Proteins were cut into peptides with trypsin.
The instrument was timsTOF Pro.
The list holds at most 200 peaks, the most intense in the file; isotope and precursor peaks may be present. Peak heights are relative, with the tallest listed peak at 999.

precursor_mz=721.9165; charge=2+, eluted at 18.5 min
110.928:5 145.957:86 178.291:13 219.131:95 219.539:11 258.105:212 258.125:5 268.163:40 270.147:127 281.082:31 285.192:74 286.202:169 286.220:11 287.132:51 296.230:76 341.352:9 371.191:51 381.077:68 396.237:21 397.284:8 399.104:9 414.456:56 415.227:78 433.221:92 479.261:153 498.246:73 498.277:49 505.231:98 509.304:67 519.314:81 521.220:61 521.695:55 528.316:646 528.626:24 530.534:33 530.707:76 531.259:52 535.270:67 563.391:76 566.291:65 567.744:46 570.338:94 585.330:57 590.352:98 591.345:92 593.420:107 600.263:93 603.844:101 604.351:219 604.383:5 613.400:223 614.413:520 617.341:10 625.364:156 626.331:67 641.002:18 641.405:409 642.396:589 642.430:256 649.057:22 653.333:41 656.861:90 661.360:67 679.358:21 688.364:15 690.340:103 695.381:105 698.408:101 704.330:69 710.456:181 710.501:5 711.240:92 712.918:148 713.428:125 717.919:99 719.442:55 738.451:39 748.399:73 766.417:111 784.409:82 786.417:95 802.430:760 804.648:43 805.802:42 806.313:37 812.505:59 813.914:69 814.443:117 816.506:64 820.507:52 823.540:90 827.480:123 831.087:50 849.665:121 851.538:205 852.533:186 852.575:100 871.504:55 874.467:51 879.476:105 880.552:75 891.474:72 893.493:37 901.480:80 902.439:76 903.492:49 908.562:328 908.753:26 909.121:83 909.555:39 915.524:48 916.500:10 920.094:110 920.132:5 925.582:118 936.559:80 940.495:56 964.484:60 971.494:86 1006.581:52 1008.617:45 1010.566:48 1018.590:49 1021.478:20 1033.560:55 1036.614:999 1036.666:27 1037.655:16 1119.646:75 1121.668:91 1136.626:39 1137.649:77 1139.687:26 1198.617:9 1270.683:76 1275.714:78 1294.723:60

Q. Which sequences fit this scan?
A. IPIGFIPLGQTSSL [99%]

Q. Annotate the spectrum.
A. 219.131 y2, 268.163 int PIG, 287.132 int GQT, 296.230 a3, 528.316 b5, 535.270 y5, 641.405 b6, 710.456 a7, 712.918 precursor-18^2, 738.451 b7, 784.409 y8-18, 802.430 y8, 823.540 a8, 851.538 b8, 908.562 b9, 915.524 y9, 1008.617 a10, 1018.590 b10-18, 1036.614 b10, 1119.646 b11-18, 1137.649 b11, 1294.723 b13-17